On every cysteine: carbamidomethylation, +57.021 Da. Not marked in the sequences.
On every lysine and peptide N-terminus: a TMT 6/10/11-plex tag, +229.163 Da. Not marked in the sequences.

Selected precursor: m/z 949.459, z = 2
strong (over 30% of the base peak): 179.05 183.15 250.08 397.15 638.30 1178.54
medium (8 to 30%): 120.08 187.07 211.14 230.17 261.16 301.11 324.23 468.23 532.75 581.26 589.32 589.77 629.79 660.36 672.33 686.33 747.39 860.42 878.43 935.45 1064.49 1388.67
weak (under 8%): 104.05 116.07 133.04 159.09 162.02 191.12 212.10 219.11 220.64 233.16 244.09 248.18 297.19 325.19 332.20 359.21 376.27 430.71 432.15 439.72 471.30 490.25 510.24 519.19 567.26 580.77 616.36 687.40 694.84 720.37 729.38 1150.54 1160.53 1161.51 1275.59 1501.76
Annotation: y1 = 179.05; y2 = 250.08; y3 = 397.15; y4 = 510.24; y6 = 720.37; b1 = 359.21; b2 = 490.25; b3 = 589.32; b4 = 660.36; b5 = 747.39; b6 = 878.43; b7 = 935.45; b8 = 1064.49; b9 = 1178.54; b10 = 1275.59; b11 = 1388.67; b12 = 1501.76; b5-H2O = 729.38; b6-H2O = 860.42; b9-H2O = 1160.53; b9-NH3 = 1161.51; a9 = 1150.54; int(PI-CO) = 183.15; int(GE) = 187.07; int(FA-CO) = 191.12; int(PI) = 211.14; int(NP) = 212.10; int(FA) = 219.11; int(IF-CO) = 233.16; int(EN) = 244.09; int(IF) = 261.16; int(GEN) = 301.11; int(PII) = 324.23; int(NPI) = 325.19; int(IFA) = 332.20; int(MGEN) = 432.15; int(PIIF) = 471.30; immonium M = 104.05; immonium F = 120.08; immonium C(cam) = 133.04; tag ion = 230.17
Sequence: EMVASMGENPIIFAC
Reliability: high
Mods: only the fixed ones
Formula: C79[13C]4H133N18[15N]O25S3
Share of listed intensity explained: 78%
Backbone bonds with an ion: 14 of 14
Peptide ends: one end was not made by the enzyme
Order not fixed by the main ion series: none

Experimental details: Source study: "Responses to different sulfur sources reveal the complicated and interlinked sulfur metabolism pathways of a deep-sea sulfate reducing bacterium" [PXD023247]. The sample was prepared from Oceanidesulfovibrio marinus. Experimental condition: run type: fraction series; strain: CS1; material: cells. The protease used was trypsin. Mass spectrometer Q Exactive Plus, fragmentation HCD.